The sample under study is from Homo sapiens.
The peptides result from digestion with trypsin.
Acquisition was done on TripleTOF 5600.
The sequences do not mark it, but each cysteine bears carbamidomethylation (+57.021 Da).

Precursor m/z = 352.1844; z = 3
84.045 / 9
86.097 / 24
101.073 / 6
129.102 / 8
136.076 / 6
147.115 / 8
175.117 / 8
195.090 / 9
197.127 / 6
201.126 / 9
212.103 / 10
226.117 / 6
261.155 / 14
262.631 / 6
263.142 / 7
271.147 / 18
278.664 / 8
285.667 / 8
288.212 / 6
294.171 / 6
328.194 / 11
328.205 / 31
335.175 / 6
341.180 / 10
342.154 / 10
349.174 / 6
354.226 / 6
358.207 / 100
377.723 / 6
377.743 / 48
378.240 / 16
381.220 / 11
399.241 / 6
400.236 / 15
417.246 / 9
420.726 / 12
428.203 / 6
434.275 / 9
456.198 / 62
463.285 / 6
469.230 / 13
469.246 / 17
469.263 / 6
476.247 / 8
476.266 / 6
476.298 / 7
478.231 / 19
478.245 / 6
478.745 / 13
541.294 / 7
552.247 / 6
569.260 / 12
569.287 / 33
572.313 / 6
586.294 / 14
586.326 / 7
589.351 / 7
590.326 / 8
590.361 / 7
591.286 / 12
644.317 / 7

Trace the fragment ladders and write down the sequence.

For the precursor at m/z 352.1844 in charge state 3+, the neutral mass is 1053.531 Da.

Starting from water plus a proton (19.018), the y series reads from the C-terminus:
y1 147.115: +128.097 = K
y2 261.155: +114.040 = N
y3 358.207: +97.052 = P
Last y ion to whole peptide (MH+): 696.33 = a stretch of undetermined residues

b ladder, starting at 1.007 for a proton, read from the N-terminus:
b2 195.090: +194.083 = possibly G + H
b3 342.154: +147.064 = F
b4 456.198: +114.044 = N
b5 569.287: +113.089 = L/I

Between the cleavages of b 569.287 and y 358.207, by the precursor mass: 128.05 = Q

That gives <gap 194.083>FNLQPNK; these steps do not settle the rest. Any L could be I.

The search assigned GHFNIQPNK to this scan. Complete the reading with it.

The gap of 194.083 is GH, calculated 194.080.
Whole peptide: calculated 1053.536 Da, measured 1053.531.

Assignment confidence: 99%
Peak annotations:
358.207 y3
456.198 b4
569.287 b5
86.097 immonium L/I
469.246 y4-NH3
261.155 y2
342.154 b3
341.180 y3-NH3
84.045 immonium Q-NH3
195.090 b2
147.115 y1
129.102 y1-H2O
552.247 b5-NH3
349.174 b6^2
428.203 a4